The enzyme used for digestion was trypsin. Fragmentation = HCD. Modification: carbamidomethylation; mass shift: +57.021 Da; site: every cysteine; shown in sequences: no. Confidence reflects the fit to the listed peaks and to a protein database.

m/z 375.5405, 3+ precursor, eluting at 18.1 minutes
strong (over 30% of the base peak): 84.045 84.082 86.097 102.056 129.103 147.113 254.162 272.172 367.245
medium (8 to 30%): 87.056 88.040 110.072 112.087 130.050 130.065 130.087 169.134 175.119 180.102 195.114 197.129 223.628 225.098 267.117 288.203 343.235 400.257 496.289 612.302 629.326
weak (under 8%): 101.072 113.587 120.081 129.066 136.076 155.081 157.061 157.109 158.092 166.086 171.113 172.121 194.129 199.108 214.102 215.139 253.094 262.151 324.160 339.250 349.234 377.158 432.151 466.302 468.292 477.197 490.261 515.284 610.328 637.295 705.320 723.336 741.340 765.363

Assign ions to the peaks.
147.113 = y1 +K | 343.235 = y3 +PV | 172.121 = y3^2 | 400.257 = y4 +G | 515.284 = y5 +D | 629.326 = y6 +N | 254.162 = b2 +RP | 367.245 = b3 +L | 496.289 = b4 +E | 610.328 = b5 +N | 129.103 = y1-H2O | 130.087 = y1-NH3 | 612.302 = y6-NH3 | 741.340 = y7-NH3 | 349.234 = b3-H2O | 175.119 = b3-H2O^2 | 339.250 = a3 | 468.292 = a4 | 155.081 = GP internal | 169.134 = PV-CO internal | 197.129 = PV internal | 84.045 = imm E-H2O | 84.082 = imm K-NH3 | 86.097 = imm L/I | 87.056 = imm N | 88.040 = imm D | 102.056 = imm E | 112.087 = imm R-NH3

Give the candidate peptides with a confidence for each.
RPLENDGPVK 99%